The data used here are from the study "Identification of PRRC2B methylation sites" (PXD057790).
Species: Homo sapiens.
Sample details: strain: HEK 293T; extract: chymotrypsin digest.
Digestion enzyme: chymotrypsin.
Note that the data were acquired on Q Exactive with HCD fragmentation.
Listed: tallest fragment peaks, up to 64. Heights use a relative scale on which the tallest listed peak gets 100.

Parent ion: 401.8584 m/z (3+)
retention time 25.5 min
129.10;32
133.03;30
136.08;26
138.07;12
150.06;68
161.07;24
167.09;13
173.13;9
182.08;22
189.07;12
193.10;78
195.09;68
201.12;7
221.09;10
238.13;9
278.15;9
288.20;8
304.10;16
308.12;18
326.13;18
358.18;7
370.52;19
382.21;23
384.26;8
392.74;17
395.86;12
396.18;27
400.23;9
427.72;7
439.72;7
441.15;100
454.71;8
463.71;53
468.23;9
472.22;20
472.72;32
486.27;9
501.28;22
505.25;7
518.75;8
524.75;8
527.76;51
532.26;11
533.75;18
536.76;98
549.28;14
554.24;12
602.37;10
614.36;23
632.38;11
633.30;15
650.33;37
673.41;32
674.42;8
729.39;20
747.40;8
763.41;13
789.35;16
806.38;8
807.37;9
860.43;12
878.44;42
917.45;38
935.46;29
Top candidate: HGMDLTRDKM
Estimated confidence: firm
Elemental formula: C48H82N16O16S2; Theoretical neutral mass: 1202.5536 Da; Explained intensity: 52%; Bonds covered: 8 of 9; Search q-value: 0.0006; From protein: Small ribosomal subunit protein eS1 (RPS3A, P61247); Residues: 101-110; Measured neutral mass: 1202.553 Da; Specificity: one end was not made by the enzyme
Peaks accounted for: y1+ (150.06), internal GM-CO (161.07), a2+ (167.09), internal GM (189.07), b2+ (195.09), y2+ (278.15), internal GMD (304.10), b3-H2O+ (308.12), b3+ (326.13), y6++ (382.21), precursor-H2O+++ (395.86), precursor-NH3+++ (396.18), internal RDK (400.23), y7++ (439.72), b4+ (441.15), b8-H2O++ (454.71), b8++ (463.71), internal DLTR (486.27), internal TRDK (501.28), y8++ (505.25), b9-H2O++ (518.75), y9-H2O++ (524.75), b9++ (527.76), y4-NH3+ (532.26), y9++ (533.75), y4+ (549.28), b5+ (554.24), y5+ (650.33), y6+ (763.41), y7-H2O+ (860.43), y7+ (878.44)